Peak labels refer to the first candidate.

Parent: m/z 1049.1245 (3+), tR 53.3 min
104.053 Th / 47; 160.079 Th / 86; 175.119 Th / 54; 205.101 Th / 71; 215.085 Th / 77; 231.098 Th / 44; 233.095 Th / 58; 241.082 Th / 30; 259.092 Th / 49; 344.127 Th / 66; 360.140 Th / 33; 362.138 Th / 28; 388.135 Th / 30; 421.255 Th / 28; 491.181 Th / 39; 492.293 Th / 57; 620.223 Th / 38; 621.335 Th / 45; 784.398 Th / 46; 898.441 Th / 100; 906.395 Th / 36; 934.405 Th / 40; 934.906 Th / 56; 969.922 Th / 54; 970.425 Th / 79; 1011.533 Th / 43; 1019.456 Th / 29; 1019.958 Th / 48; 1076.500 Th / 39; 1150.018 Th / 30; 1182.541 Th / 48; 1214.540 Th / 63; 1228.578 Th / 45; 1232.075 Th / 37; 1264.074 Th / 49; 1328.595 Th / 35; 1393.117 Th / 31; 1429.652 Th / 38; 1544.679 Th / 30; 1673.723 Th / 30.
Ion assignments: 104.05 is immonium M; 175.12 is y1; 205.10 is a2; 215.09 is b2-H2O; 231.10 is internal-TE; 233.10 is b2; 241.08 is internal-EE-H2O; 259.09 is internal-EE; 344.13 is b3-H2O; 360.14 is internal-TEE; 362.14 is b3; 388.14 is internal-EEE; 421.26 is y3; 491.18 is b4; 492.29 is y4; 620.22 is b5; 621.34 is y5; 784.40 is y6; 898.44 is y7; 934.41 is y16++; 934.91 is y16++ M+1; 969.92 is y17++; 970.43 is y17++ M+1; 1011.53 is y8; 1019.46 is y18++; 1019.96 is y18++ M+1; 1228.58 is y10; 1429.65 is y12; 1544.68 is y13; 1673.72 is y14
Best hit: MTEEEVEM[+15.9949]LVAGHEDSNGC[+57.0215]INYEAFVR
Estimated confidence: 0.99
Molecular formula: C131H201N35O49S3; Bonds covered: 18 of 26; Source protein: Myosin light polypeptide 6 (MYL6, P60660); Protein positions: 120-146; Taxon: Homo sapiens; Order not fixed by the main ion series: M1-T2, V6-L9, G12-H13, S16-N17, G18-C19, F25-V26

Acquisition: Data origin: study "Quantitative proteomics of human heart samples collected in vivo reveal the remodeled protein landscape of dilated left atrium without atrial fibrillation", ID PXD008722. The sample was obtained from Homo sapiens. Experimental condition: material: right atrium biopsy; clinical group: mitral valve regurgitation; fraction: 7. Protease used: trypsin. Instrument: Q Exactive (fragmentation by HCD).